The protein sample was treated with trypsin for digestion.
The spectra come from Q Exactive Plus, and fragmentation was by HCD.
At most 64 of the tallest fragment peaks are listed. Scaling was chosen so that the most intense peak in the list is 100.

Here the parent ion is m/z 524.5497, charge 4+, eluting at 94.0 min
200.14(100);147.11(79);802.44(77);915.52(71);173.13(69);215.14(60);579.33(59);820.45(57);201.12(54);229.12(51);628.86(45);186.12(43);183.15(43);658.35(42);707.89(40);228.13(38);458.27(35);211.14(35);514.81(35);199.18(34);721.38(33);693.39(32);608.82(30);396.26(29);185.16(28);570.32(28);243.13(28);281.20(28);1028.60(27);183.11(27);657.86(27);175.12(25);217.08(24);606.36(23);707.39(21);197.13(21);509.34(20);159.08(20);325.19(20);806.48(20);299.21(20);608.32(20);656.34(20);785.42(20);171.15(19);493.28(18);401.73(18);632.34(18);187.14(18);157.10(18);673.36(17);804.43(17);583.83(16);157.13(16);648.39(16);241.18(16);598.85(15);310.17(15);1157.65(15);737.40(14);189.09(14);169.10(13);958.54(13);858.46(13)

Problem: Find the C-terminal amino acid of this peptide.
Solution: K = lysine.

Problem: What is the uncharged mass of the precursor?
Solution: Subtract 1.00728 from the m/z and multiply the result by 4: 2094.170 Da.

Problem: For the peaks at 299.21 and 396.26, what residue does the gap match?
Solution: The spacing of 97.05 matches proline (P), whose residue mass is 97.05.

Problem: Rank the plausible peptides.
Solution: GKLPINSEVEILGIREAQ[+0.9840]K (95%)

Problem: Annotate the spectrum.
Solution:
147.11  y1
169.10  b2-NH3
186.12  b2
281.20  b3-H2O
299.21  b3
325.19  internal PIN
396.26  b4
401.73  y7 2+
458.27  y8 2+
509.34  b5
514.81  y9 2+
570.32  y10-H2O 2+
579.33  y10 2+
606.36  b6-NH3
628.86  y11 2+
632.34  y5
693.39  y12 2+
785.42  y7-NH3
802.44  y7
915.52  y8
1028.60  y9
1157.65  y10

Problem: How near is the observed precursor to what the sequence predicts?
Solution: Error +0.6 ppm vs. calculated m/z 524.5494.

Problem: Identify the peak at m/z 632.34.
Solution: Identity of m/z 632.34: y5 - the last 5 residues (REAQK), charge 1+.